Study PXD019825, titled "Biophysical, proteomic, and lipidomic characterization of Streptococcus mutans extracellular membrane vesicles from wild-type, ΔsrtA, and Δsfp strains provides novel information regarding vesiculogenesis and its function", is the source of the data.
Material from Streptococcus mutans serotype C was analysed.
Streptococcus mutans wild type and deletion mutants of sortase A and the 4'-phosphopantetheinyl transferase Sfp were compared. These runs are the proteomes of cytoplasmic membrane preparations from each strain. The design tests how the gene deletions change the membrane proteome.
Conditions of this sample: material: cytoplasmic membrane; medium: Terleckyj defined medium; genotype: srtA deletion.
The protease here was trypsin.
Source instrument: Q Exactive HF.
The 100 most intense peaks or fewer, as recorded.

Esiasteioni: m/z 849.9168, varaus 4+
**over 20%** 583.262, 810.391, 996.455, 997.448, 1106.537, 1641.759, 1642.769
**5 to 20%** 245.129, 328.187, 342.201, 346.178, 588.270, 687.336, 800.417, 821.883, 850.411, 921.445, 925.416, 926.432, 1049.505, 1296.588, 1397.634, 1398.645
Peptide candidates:
  IVDMVELLNEVDTQGVPFTSNVADNINYMR, probability 90%
Molecular formula: C147H234N38O50S2
Explained intensity: 64%
Bond coverage: 10 of 29
Protein's organism: Streptococcus mutans
Stretches of unproven order: I1-D3, M4-E6, L8-V16, P17-F18, S20-V22, N25-I26, N27-R30
Fragment assignments:
- internal-PF, 245.129
- b3, 328.187
- y4, 583.262
- b6, 687.336
- b7, 800.417
- y6, 810.391
- y7, 925.416
- y8, 996.455
- y11, 1296.588
- y12, 1397.634
- y12 13C, 1398.645
- y14, 1641.759
- y14 13C, 1642.769
Probably co-isolated: DLIEEDLVITVADKPVALAGVMGGAATEIDASSK, charge 4, m/z 850.45; its peaks: b3 342.201, y8 850.411, y9 921.445, y11 1049.505